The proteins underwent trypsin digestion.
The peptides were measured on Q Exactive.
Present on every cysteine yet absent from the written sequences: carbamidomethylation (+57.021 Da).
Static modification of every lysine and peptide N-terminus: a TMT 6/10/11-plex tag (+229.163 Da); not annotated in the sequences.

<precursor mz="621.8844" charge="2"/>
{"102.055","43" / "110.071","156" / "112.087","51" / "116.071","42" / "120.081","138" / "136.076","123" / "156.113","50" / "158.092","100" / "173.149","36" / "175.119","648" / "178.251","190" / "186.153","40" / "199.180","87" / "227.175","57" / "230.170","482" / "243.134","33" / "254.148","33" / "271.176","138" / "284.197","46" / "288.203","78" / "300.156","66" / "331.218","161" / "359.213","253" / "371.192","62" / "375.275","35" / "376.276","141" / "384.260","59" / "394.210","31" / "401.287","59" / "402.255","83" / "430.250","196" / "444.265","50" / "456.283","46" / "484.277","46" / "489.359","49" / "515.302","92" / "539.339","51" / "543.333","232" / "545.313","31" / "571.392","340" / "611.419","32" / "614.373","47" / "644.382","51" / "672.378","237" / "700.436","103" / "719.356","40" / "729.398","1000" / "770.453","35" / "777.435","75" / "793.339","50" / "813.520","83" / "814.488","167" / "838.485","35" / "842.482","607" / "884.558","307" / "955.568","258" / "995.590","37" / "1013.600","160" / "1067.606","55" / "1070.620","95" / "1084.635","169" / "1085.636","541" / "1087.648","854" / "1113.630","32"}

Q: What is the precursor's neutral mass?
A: A neutral mass of 1241.754 Da follows from (m/z − 1.00728) × 2.

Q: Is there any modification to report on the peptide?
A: No modification to report.

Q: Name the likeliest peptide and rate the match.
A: EALEGILIR
Chance of being right: 99%

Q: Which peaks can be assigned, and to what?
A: 175.119: y1 +R | 288.203: y2 +I | 401.287: y3 +L | 571.392: y5 +GI | 700.436: y6 +E | 813.520: y7 +L | 884.558: y8 +A | 359.213: b1 +E | 430.250: b2 +A | 543.333: b3 +L | 672.378: b4 +E | 729.398: b5 +G | 842.482: b6 +I | 955.568: b7 +L | 158.092: y1-NH3 | 271.176: y2-NH3 | 384.260: y3-NH3 | 331.218: a1 | 402.255: a2 | 644.382: a4 | 814.488: a6 | 199.180: internal-IL-CO | 227.175: internal-IL | 243.134: internal-LE | 284.197: internal-GIL | 300.156: internal-LEG | 371.192: internal-ALEG | 102.055: imm. E | 112.087: imm. R-NH3 | 230.170: cleaved tag

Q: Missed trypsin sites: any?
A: No missed sites.

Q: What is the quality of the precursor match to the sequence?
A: Since the calculated m/z is 621.8846, the error works out to -0.3 ppm.

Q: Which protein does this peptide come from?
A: Phosphorylase b kinase regulatory subunit alpha, liver isoform (PHKA2, P46019), residues 353 to 361.

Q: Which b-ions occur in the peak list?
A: b1, b2, b3, b4, b5, b6 and b7.